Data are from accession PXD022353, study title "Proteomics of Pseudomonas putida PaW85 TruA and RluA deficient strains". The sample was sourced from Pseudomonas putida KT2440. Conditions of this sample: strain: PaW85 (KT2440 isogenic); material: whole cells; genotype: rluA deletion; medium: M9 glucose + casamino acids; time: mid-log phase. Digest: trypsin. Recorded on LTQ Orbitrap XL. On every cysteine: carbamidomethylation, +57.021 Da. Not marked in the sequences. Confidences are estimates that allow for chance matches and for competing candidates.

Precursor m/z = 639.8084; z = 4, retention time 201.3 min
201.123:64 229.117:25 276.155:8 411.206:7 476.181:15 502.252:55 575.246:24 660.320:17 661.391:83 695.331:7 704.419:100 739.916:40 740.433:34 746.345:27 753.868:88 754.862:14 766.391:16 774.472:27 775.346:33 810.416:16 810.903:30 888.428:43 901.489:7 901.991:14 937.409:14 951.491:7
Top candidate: VCSEVFGSAIVEFDKIDSAPEEK - probable, 90%
Modified residues: only the fixed ones | Theoretical neutral mass: 2555.2101 Da | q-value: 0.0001 | Taxon: Pseudomonas putida
Fragment annotation: 276.155 [y2], 502.252 [y4], 660.320 [y6], 775.346 [y7], 888.428 [y8], 753.868 [y13^2], 810.416 [y14^2], 476.181 [b4], 575.246 [b5], 937.409 [b9], 695.331 [y12-H2O^2], 201.123 [internal EV-CO], 229.117 [internal EV]